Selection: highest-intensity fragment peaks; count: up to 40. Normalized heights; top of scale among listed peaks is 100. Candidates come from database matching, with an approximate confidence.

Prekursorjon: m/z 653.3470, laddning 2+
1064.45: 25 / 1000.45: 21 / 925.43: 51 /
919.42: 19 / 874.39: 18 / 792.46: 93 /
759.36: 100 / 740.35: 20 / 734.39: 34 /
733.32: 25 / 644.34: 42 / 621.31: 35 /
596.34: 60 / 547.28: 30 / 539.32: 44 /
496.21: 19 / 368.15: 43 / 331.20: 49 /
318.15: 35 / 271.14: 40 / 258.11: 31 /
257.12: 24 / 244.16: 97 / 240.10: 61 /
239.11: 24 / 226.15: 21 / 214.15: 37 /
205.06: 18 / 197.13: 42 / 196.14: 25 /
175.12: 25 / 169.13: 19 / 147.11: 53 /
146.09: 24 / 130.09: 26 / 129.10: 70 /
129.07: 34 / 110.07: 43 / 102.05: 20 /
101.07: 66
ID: QQQEPVGPPTPK
Match probability: 90%
Molecular formula: C57H92N16O19
Calculated mass: 1304.6725 Da
Precursor mass error: +5.3 ppm
Explained intensity: 55%
Bonds covered: 6 of 11
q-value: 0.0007
Measured neutral mass: 1304.679 Da
Peak identities:
1064.45: 25 = unknown / 1000.45: 21 = unknown / 925.43: 51 = unknown /
919.42: 19 = unknown / 874.39: 18 = unknown / 792.46: 93 = y8 /
759.36: 100 = unknown / 740.35: 20 = unknown / 734.39: 34 = unknown /
733.32: 25 = unknown / 644.34: 42 = prec-H2O^2+ / 621.31: 35 = unknown /
596.34: 60 = y6 / 547.28: 30 = unknown / 539.32: 44 = y5 /
496.21: 19 = b4-H2O / 368.15: 43 = b3-NH3 / 331.20: 49 = unknown /
318.15: 35 = unknown / 271.14: 40 = unknown / 258.11: 31 = int. QE /
257.12: 24 = b2 / 244.16: 97 = y2 / 240.10: 61 = b2-NH3 /
239.11: 24 = b2-H2O / 226.15: 21 = y2-H2O / 214.15: 37 = unknown /
205.06: 18 = unknown / 197.13: 42 = int. PV / 196.14: 25 = unknown /
175.12: 25 = unknown / 169.13: 19 = int. PV-CO / 147.11: 53 = y1 /
146.09: 24 = unknown / 130.09: 26 = y1-NH3 / 129.10: 70 = y1-H2O /
129.07: 34 = unknown / 110.07: 43 = unknown / 102.05: 20 = E immonium /
101.07: 66 = a1

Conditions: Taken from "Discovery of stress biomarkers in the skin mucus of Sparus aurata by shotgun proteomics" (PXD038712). Taxon: Sparus aurata. The sample: material: skin mucus; treatment: hypoxia. The digestion used trypsin. Data acquired on Q Exactive.